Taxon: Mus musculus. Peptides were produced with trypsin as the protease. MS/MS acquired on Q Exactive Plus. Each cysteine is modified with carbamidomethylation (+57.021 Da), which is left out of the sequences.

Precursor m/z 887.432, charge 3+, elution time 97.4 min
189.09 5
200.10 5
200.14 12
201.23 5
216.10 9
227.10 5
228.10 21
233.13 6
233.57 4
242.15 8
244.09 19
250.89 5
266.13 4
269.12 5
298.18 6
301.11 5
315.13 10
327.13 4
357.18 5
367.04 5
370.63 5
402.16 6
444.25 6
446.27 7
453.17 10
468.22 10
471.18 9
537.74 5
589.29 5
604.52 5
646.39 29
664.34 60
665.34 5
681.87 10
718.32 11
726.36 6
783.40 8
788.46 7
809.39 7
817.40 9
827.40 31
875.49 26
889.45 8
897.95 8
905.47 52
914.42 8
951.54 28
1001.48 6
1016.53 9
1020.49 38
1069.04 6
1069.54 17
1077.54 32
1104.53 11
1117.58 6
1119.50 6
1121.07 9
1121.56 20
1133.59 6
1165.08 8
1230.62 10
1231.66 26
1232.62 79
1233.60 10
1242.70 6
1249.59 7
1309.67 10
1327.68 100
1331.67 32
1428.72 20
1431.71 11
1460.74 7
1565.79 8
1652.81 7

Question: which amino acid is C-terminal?
The residue is arginine (R).

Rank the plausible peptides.
1. GSTSSSPYVAASHTPPIN(+0.98)GSDSILGTR	very high

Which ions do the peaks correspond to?
189.09: int ST | 228.10: b3-18 | 242.15: int VAA | 315.13: b4-18 | 402.16: b5-18 | 446.27: y4 | 589.29: int PYVAAS | 646.39: y6 | 664.34: y13^2 | 783.40: y15^2 | 889.45: y18-17^2 | 897.95: y18^2 | 905.47: y9 | 1020.49: y10 | 1069.04: y21-17^2 | 1077.54: y21^2 | 1121.07: y22^2 | 1133.59: y11 | 1230.62: y12 | 1249.59: y25-18^2 | 1309.67: y13-18 | 1327.68: y13 | 1428.72: y14 | 1565.79: y15 | 1652.81: y16